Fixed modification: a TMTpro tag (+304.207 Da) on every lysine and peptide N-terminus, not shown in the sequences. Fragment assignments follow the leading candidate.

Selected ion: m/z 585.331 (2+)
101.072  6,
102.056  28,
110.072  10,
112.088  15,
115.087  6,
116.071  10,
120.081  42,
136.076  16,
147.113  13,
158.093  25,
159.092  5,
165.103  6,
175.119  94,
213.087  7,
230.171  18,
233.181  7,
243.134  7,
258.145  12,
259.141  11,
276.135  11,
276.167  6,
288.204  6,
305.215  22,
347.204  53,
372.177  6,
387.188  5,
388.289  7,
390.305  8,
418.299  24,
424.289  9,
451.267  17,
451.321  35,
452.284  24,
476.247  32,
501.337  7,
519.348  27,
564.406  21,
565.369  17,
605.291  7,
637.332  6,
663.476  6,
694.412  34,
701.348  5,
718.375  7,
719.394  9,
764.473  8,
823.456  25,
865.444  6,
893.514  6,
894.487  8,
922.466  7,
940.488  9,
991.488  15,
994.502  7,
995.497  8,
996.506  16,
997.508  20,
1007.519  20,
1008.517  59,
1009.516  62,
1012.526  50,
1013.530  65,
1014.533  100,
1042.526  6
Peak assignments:
175.119: y1
276.167: y2
347.204: y3
476.247: y4
605.291: y5
718.375: y6
452.284: b1
565.369: b2
694.412: b3
823.456: b4
894.487: b5
158.093: y1-NH3
259.141: y2-NH3
701.348: y6-NH3
424.289: a1
372.177: int LEE
102.056: immonium E
112.088: immonium R-NH3
120.081: immonium F
305.215: cleaved tag
Candidates, best first:
1) FLEEATR (0.99)
Modified residues: only the fixed ones
Intensity explained: 38%
Backbone bonds with an ion: 6 of 6
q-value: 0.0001
Source protein: Carbamoyl-phosphate synthase [ammonia], mitochondrial (Cps1, Q8C196)
Location: 1151-1157
Taxon: Mus musculus
Precursor neutral mass: 1168.647 Da
Stretches of unproven order: none

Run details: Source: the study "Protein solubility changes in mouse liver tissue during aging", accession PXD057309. Source organism: Mus musculus. Recorded for this sample: run type: fraction series; material: liver; fraction: 31. Digest: trypsin. The spectra come from Orbitrap Exploris 480, and fragmentation was by HCD.